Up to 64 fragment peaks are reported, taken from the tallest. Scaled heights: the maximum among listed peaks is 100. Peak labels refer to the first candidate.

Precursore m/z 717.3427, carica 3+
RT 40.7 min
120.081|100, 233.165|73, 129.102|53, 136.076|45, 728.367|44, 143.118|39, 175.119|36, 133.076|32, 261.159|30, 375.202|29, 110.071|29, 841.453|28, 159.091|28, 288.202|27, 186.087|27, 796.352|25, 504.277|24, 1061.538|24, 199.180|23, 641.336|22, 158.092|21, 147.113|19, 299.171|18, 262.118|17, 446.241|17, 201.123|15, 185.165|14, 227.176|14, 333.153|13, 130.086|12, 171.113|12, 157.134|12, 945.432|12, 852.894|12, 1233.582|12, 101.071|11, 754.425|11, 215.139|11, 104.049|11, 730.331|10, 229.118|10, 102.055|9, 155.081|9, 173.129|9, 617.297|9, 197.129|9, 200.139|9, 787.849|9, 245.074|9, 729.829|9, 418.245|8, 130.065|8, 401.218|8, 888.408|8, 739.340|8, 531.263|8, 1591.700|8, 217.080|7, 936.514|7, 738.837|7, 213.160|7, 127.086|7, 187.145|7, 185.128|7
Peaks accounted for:
m/z 175.12: y1
m/z 288.20: y2
m/z 504.28: y4
m/z 641.34: y5
m/z 728.37: y6
m/z 841.45: y7
m/z 1061.54: y9
m/z 1233.58: y11
m/z 617.30: y11++
m/z 738.84: y13++
m/z 1591.70: y14
m/z 796.35: y14++
m/z 852.89: y15++
m/z 888.41: y16++
m/z 945.43: y17++
m/z 261.16: b2
m/z 375.20: b3
m/z 446.24: b4
m/z 158.09: y1-NH3
m/z 729.83: y13-H2O++
m/z 730.33: y13-NH3++
m/z 233.17: a2
m/z 418.25: a4
m/z 157.13: internal AI-CO
m/z 173.13: internal LS-CO
m/z 185.13: internal AI
m/z 186.09: internal NA
m/z 201.12: internal LS
m/z 217.08: internal SE
m/z 229.12: internal ID
m/z 245.07: internal DE
m/z 262.12: internal FN
m/z 299.17: internal NAI
m/z 333.15: internal FNA
m/z 102.06: imm E
m/z 110.07: imm H
m/z 120.08: imm F
m/z 136.08: imm Y
m/z 739.34: y13++ 13C
Best hit: LFNAIDENGDGYLSHSELR
Confidence: 99%
Next best: none
Elemental formula: C93H140N26O33
Monoisotopic mass: 2149.0076 Da
Precursor mass error: -0.6 ppm
Intensity explained: 69%
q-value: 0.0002
Protein match: Uncharacterized protein LOC104218248 (LOC104218248, A0A1U7VFZ6)
Location: 300-318
Measured neutral mass: 2149.006 Da
Order taken from the database: L1-F2, E7-N8, G9-D10, G11-Y12, S16-E17

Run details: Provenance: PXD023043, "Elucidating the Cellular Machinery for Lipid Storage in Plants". Sample organism: Nicotiana benthamiana. Experimental condition: material: leaf GFP affinity capture eluate; extract: GFP-Trap pull-down, in-gel trypsin digest. Protein cleavage by trypsin. Acquired on Q Exactive.